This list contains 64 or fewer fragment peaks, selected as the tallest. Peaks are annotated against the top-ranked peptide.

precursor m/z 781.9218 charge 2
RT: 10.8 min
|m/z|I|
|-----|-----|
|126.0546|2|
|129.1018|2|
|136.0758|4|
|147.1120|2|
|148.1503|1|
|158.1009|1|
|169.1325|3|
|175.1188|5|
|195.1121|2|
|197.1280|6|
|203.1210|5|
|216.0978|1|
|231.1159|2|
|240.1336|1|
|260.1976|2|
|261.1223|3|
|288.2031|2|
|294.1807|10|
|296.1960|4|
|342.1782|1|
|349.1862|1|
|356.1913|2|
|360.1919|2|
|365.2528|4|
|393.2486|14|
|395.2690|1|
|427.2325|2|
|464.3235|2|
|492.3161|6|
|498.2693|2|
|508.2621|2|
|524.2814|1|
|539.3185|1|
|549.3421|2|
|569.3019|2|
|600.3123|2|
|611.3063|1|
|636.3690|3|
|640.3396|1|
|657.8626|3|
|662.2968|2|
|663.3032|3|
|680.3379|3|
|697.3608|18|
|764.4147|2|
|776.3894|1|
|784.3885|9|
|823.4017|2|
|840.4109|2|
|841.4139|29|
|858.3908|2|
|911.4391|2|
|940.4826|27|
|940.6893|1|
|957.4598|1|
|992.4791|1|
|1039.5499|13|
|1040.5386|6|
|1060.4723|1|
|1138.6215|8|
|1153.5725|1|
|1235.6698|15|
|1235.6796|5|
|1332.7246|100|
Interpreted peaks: 175.1188 -> y(1) +R, 600.3123 -> y(6), 697.3608 -> y(7) +P, 784.3885 -> y(8) +S, 841.4139 -> y(9) +G, 940.4826 -> y(10) +V, 1039.5499 -> y(11) +V, 1138.6215 -> y(12) +V, 1235.6698 -> y(13) +P, 1332.7246 -> y(14) +P, 231.1159 -> b(2) +MV, 342.1782 -> y(3)-NH3, 680.3379 -> y(7)-NH3, 823.4017 -> y(9)-H2O, 657.8626 -> y(14)-H2O 2+, 203.1210 -> a(2), 169.1325 -> int. VP-CO, 195.1121 -> int. PP, 197.1280 -> int. VP, 294.1807 -> int. VPP, 296.1960 -> int. PVV, 393.2486 -> int. VPPV, 492.3161 -> int. PPVVV, 539.3185 -> int. PVVVGS, 549.3421 -> int. PPVVVG
Proposed sequence: MVPPVVVGSPPGSPSR
Match probability: 0.99
Modified residues: none
Precursor error: +0.3 ppm
Cleavages seen: 10 of 15
Observed mass: 1561.829 Da

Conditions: Peptides were generated by digestion with trypsin. Instrument of acquisition: Orbitrap Fusion Lumos.